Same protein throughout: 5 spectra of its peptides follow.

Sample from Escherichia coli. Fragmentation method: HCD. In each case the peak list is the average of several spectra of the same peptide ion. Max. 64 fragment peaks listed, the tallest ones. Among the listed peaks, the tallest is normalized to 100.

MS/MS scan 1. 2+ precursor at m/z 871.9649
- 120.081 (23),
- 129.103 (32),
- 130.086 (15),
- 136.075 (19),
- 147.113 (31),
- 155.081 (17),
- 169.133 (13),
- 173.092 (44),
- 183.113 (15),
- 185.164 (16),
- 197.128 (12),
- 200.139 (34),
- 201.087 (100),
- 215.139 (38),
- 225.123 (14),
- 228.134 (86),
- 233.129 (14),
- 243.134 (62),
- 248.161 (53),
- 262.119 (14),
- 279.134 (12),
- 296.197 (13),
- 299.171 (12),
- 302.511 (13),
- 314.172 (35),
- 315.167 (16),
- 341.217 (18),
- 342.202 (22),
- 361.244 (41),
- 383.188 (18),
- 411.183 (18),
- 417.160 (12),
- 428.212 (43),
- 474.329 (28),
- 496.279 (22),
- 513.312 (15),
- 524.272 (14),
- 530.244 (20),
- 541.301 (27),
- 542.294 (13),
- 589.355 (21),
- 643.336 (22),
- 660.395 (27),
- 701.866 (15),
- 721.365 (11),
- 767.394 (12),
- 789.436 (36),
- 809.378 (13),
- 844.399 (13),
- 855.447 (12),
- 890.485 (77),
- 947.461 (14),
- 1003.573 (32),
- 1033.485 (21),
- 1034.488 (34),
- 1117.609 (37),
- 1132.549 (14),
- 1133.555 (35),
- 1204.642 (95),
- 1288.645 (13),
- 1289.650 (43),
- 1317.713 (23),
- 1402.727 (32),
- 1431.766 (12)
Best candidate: ELVLGVVSHNFRPEF - near certain, 99%
Fragment annotation: y8 (1033.485) | y9 (1132.549) | y11 (1288.645) | b2 (243.134) | b3 (342.202) | b2-H2O (225.123) | b13-NH3 (1431.766) | a2 (215.139) | imm(F) (120.081)

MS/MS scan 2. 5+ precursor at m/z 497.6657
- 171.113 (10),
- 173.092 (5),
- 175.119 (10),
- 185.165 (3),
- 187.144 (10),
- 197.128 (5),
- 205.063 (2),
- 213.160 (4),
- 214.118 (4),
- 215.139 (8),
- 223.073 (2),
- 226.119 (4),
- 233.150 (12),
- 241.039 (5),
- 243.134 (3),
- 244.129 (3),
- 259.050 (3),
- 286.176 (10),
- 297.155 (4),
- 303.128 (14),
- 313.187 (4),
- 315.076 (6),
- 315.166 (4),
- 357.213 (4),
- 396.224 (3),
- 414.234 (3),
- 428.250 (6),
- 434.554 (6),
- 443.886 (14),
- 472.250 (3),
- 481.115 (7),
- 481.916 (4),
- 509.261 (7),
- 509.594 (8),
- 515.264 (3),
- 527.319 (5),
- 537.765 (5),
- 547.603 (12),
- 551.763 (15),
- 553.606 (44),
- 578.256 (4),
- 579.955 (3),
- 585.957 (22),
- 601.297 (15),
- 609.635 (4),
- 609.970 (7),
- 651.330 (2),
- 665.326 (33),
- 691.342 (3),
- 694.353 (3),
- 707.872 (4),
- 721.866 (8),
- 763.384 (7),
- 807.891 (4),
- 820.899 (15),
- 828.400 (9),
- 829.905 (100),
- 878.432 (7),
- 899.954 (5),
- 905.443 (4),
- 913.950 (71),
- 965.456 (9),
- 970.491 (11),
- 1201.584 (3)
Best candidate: ERYELHHHVQITDPAIVAAATL - near certain, 99%
Fragment annotation: y2 (233.150) | b4 (578.256) | b5 (691.342) | b6 (828.400) | b7 (965.456) | b8²⁺ (551.763) | b9 (1201.584) | b9²⁺ (601.297) | b10²⁺ (665.326) | b10³⁺ (443.886) | b11²⁺ (721.866) | b12³⁺ (515.264) | b13²⁺ (829.905) | b13³⁺ (553.606) | b14²⁺ (878.432) | b14³⁺ (585.957) | b15²⁺ (913.950) | b15³⁺ (609.635) | b16²⁺ (970.491) | y2-H2O (215.139) | y3-H2O (286.176) | y4-H2O (357.213) | y5-H2O (428.250) | y6-H2O (527.319) | b12-H2O²⁺ (763.384) | b13-H2O²⁺ (820.899) | b15-NH3²⁺ (905.443) | internal VA (171.113) | internal AT (173.092) | internal IV-CO (185.165) | internal IV (213.160) | internal AAA (214.118) | internal AAT-H2O (226.119) | internal EL (243.134) | internal AAT (244.129) | internal VAAA (313.187) | internal AAAT (315.166) | b15³⁺ 13C (609.970)

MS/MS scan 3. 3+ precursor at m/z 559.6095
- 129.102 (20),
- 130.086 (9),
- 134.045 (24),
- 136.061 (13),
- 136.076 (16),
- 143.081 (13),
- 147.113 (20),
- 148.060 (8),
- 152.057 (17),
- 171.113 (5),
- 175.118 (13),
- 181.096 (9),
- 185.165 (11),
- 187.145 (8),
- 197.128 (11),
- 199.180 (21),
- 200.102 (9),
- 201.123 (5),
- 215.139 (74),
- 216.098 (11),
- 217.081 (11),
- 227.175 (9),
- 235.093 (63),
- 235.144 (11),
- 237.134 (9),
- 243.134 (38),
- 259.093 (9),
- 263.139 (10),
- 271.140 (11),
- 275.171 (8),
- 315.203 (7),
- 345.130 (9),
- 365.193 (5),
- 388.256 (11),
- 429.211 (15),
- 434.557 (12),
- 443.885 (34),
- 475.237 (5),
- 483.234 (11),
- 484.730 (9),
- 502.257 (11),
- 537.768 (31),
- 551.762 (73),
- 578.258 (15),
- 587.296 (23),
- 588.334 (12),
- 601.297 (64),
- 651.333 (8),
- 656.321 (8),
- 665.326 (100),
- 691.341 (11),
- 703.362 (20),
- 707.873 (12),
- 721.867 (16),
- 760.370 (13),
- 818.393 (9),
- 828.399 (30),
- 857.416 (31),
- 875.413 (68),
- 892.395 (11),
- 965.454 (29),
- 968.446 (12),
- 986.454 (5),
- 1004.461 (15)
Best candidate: ERYELHHHVQITD - near certain, 99%
Fragment annotation: y1 (134.045) | y2 (235.093) | b4 (578.258) | b5 (691.341) | b6 (828.399) | b7 (965.454) | b7²⁺ (483.234) | b8²⁺ (551.762) | b9²⁺ (601.297) | b10²⁺ (665.326) | b11²⁺ (721.867) | y2-H2O (217.081) | b10-H2O²⁺ (656.321) | internal IT-CO (187.145) | internal IT-H2O (197.128) | internal IT (215.139) | internal HV (237.134) | internal EL (243.134) | internal HVQ (365.193) | internal HHVQ (502.257) | imm(Y) (136.076)

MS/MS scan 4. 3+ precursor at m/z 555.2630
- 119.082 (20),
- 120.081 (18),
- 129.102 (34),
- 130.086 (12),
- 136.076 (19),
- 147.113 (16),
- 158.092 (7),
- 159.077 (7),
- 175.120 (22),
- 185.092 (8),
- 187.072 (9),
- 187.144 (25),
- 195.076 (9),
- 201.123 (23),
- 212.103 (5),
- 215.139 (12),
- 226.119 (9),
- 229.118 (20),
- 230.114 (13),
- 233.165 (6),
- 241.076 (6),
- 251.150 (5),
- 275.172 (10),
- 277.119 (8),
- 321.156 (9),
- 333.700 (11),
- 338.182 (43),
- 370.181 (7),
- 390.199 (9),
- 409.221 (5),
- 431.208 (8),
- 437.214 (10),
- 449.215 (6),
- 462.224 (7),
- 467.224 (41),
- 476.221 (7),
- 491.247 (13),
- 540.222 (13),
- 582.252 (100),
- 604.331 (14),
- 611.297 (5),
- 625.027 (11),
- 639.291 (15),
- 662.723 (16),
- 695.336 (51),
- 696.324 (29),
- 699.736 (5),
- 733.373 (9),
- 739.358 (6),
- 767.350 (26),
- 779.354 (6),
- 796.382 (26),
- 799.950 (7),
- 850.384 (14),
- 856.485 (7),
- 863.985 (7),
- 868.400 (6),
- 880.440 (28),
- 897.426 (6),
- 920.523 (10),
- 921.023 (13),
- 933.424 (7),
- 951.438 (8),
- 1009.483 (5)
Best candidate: ELHC[Carbamidomethyl]VGATTLDEYR - near certain, 99%
Fragment annotation: y1 (175.120) | y2 (338.182) | y3 (467.224) | y4 (582.252) | y5 (695.336) | y6 (796.382) | y7 (897.426) | y7²⁺ (449.215) | b4 (540.222) | b5 (639.291) | b7 (767.350) | b8 (868.400) | y1-NH3 (158.092) | y2-NH3 (321.156) | y6-NH3 (779.354) | b8-H2O (850.384) | b9-H2O (951.438) | b9-H2O²⁺ (476.221) | a2 (215.139) | a5 (611.297) | a7 (739.358) | internal LD-CO (201.123) | internal GAT-H2O (212.103) | internal LD (229.118) | internal GAT (230.114) | internal LH (251.150) | internal TTLD (431.208) | imm(Y) (136.076)

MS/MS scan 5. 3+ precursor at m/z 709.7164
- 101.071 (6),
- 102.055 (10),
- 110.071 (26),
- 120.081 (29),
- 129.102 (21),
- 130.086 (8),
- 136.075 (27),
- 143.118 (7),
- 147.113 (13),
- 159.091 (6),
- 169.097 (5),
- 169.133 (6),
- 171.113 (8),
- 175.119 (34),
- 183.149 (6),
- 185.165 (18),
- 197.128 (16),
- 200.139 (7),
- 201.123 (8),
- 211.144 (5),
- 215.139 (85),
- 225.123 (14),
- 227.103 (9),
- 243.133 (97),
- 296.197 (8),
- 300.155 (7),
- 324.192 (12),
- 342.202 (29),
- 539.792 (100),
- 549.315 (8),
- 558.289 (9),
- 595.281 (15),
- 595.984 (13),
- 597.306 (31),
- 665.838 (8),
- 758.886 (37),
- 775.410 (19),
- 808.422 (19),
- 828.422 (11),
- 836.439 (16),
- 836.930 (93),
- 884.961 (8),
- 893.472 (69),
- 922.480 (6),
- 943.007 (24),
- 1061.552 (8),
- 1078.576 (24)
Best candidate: ELVLGVVSHN[Deamidated]FRPEFINR - near certain, 99%
Fragment annotation: y1 (175.119) | y4 (549.315) | y6 (775.410) | y8 (1078.576) | y8²⁺ (539.792) | y9²⁺ (597.306) | y10²⁺ (665.838) | y12²⁺ (758.886) | y13²⁺ (808.422) | y14²⁺ (836.930) | y15²⁺ (893.472) | y15³⁺ (595.984) | y16²⁺ (943.007) | b2 (243.133) | b3 (342.202) | y8-NH3 (1061.552) | y14-NH3²⁺ (828.422) | y15-NH3²⁺ (884.961) | b2-H2O (225.123) | b3-H2O (324.192) | a1 (102.055) | a2 (215.139) | internal LG-CO (143.118) | internal LG (171.113) | internal PE (227.103) | imm(H) (110.071) | imm(F) (120.081)

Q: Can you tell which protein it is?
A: Chaperone protein ClpB (clpB, P63284).

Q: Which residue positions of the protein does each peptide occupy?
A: ELHCVGATTLDEYR (307-320), ERYELHHHVQITD (355-367), ERYELHHHVQITDPAIVAAATL (355-376), ELVLGVVSHNFRPEF (739-753), ELVLGVVSHNFRPEFINR (739-756).

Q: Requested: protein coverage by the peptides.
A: Residue count: 54 covered of 857 total (6%).